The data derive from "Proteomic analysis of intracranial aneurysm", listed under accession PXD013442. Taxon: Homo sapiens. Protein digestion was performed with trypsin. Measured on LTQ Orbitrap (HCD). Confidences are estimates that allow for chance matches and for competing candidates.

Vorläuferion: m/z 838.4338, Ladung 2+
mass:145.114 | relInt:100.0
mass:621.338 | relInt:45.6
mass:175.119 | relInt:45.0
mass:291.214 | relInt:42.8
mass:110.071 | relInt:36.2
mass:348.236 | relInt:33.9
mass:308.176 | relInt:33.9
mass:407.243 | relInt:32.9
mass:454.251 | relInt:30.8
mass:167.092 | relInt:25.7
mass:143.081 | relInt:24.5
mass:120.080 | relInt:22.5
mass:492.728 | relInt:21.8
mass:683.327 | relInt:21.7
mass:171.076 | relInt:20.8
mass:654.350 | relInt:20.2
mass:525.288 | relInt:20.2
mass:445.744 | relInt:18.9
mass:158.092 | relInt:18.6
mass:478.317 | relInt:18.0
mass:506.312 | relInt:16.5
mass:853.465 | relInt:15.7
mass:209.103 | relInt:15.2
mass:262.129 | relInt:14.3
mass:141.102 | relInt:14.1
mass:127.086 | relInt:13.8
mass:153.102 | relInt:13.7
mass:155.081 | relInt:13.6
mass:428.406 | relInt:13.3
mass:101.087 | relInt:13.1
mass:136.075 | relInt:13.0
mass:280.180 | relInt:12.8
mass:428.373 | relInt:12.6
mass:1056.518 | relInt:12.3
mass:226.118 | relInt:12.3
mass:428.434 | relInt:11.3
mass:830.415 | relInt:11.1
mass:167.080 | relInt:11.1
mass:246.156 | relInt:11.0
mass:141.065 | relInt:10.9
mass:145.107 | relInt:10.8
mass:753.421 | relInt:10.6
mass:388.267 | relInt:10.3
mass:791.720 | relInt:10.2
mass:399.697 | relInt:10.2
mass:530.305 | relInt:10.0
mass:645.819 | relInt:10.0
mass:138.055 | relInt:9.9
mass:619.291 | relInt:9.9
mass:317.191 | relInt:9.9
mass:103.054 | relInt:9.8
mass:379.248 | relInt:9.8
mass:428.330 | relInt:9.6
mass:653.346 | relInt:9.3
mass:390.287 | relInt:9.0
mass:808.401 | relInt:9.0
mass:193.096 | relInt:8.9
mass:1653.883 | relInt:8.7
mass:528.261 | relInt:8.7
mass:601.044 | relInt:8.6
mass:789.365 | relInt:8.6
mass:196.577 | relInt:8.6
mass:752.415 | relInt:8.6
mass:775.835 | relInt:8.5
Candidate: (itraq4)-YVVDSDTVQAHAAR - very strong, 99%
Modified residues: an iTRAQ 4-plex tag on the N-terminus
Formula: C69[13C]3H114N21[15N]O24
Error: +5.0 ppm
Source protein: Synaptopodin-2 (SYNPO2, Q9UMS6)
Taxon: Homo sapiens
Order taken from the database: S5-D6
Ions assigned: 621.338 = b4; 175.119 = y1; 110.071 = immonium H; 308.176 = b1; 407.243 = b2; 454.251 = y4; 525.288 = y5; 158.092 = y1-NH3; 478.317 = a3; 506.312 = b3; 853.465 = y8; 136.075 = immonium Y; 280.180 = a1; 246.156 = y2; 317.191 = y3; 379.248 = a2; 653.346 = y6; 528.261 = y10^2; 752.415 = y7